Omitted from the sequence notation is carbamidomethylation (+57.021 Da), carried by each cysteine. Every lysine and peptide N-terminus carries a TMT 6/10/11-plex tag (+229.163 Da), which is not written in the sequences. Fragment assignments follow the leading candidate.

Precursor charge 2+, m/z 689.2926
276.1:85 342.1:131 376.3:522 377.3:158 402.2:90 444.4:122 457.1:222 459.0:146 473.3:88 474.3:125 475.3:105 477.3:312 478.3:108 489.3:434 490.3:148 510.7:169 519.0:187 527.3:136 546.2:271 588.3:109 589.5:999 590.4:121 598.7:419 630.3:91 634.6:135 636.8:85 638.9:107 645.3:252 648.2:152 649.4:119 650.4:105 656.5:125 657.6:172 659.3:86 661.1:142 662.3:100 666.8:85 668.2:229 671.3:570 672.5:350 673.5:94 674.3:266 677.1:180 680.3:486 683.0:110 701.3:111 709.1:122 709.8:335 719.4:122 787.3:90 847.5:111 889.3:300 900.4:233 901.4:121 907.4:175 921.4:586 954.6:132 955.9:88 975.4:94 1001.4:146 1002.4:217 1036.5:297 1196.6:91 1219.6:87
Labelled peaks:
y2 +CY: 342.1
y3 +D: 457.1
y5 +GY: 677.1
y7 +PD: 889.3
b2 +TA: 402.2
b3 +S: 489.3
b5 +PD: 701.3
b7 +GY: 921.4
b8 +D: 1036.5
b9 +C: 1196.6
parent-H2O++: 680.3
b3 M+1: 490.3
Peptide candidates:
1. TASPDGYDCY [very high]
Modified residues: only the fixed ones
Calculated monoisotopic mass: 1376.5757 Da
Bond coverage: 6 of 9
Stretches of unproven order: T1-A2, P4-D5, G6-Y7

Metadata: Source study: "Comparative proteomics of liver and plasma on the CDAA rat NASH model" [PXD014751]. Taxon: Rattus norvegicus. Protein cleavage by trypsin. The instrument was Orbitrap Fusion Lumos, and the fragmentation method was CID. Fragment m/z values are accurate only to about 0.5.